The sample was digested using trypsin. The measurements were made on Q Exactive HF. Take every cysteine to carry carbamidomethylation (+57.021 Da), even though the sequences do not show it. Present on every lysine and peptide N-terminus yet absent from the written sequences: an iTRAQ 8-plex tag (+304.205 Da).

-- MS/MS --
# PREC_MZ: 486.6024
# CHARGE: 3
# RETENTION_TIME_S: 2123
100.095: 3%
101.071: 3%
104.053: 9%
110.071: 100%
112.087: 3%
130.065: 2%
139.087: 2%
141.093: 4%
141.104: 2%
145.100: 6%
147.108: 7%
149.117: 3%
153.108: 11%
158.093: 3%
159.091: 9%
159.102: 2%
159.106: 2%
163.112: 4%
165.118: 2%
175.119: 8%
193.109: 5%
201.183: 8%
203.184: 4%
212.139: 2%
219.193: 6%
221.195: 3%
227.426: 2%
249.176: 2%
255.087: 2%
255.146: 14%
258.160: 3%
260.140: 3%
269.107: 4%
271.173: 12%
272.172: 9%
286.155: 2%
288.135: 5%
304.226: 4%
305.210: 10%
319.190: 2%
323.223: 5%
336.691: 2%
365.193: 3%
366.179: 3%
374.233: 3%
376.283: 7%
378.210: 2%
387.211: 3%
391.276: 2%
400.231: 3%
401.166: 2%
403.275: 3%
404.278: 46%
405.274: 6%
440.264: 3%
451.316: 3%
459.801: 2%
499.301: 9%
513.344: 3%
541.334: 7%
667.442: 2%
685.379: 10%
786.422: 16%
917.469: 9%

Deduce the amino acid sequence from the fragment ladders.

Precursor at m/z 486.6024 and 3+, hence neutral mass 1456.785 Da.

With water plus a proton (19.018) as the starting point, the y ladder from the C-terminus reads:
y1 175.119: +156.101 = R
y2 272.172: +97.053 = P
y3 400.231: +128.059 = Q
y4 499.301: +99.070 = V
y5 685.379: +186.078 = W
y6 786.422: +101.043 = T
y7 917.469: +131.047 = M
Last y ion to whole peptide (MH+): 540.32 = maybe H + V, after taking off the terminal +304.21; order not shown

In the b series, reading runs from the N-terminus and begins at a proton (1.007):
b1 404.278: +403.271 = V with the terminal +304.21
b2 541.334: +137.056 = H

The matching sequence is VHMTWVQPR, which has a calculated mass of 1456.792 Da.

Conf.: 0.99
Peak identities: 110.071 is imm(H); 404.278 is b1; 786.422 is y6; 255.146 is y2-NH3; 271.173 is b2++; 685.379 is y5; 305.210 is intact tag; 499.301 is y4; 159.091 is imm(W); 104.053 is imm(M); 272.172 is y2; 917.469 is y7; 175.119 is y1; 541.334 is b2; 376.283 is a1; 288.135 is internal TW; 269.107 is internal HM; 260.140 is internal TW-CO; 101.071 is imm(Q); 387.211 is b4++; 158.093 is y1-NH3; 513.344 is a2; 400.231 is y3; 258.160 is internal WV-CO; 112.087 is imm(R-NH3); 336.691 is b3++; 378.210 is b4-H2O++; 286.155 is internal WV